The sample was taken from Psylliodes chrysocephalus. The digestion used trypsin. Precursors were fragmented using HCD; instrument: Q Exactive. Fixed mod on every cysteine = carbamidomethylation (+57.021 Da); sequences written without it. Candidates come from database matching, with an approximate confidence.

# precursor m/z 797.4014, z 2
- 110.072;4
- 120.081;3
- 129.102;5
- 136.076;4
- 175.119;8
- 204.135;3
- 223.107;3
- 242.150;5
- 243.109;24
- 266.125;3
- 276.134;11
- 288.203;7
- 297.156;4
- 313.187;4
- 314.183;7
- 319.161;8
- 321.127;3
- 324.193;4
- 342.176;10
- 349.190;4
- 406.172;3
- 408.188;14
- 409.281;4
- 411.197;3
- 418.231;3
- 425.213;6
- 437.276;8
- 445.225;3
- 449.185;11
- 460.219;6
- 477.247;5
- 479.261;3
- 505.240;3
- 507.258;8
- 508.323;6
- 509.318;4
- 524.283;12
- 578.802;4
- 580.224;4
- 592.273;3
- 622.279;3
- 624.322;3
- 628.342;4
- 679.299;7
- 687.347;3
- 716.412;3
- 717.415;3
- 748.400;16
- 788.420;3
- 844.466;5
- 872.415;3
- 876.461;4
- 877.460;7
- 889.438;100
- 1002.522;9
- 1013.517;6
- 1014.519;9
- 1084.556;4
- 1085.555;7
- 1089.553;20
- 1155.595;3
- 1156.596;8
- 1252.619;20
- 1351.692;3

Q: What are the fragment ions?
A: 175.12 y1, 622.28 y5, 679.30 y6, 889.44 y8, 445.23 y8++, 1002.52 y9, 1089.55 y10, 1252.62 y11, 1351.69 y12, 243.11 b3, 342.18 b4, 505.24 b5, 592.27 b6, 872.42 y8-NH3, 687.35 b7-H2O, 314.18 a4, 477.25 a5, 136.08 Y immonium

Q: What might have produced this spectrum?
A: GGQVYSIPIGGMCVR, near certain

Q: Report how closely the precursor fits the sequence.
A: Using the theoretical m/z of 797.3974, one obtains an error of +5.0 ppm.

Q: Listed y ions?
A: y1, y5, y6, y8, y9, y10, y11 and y12.

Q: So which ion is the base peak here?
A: m/z 889.438 represents y8, namely the last 8 residues (PIGGMCVR), charge 1+.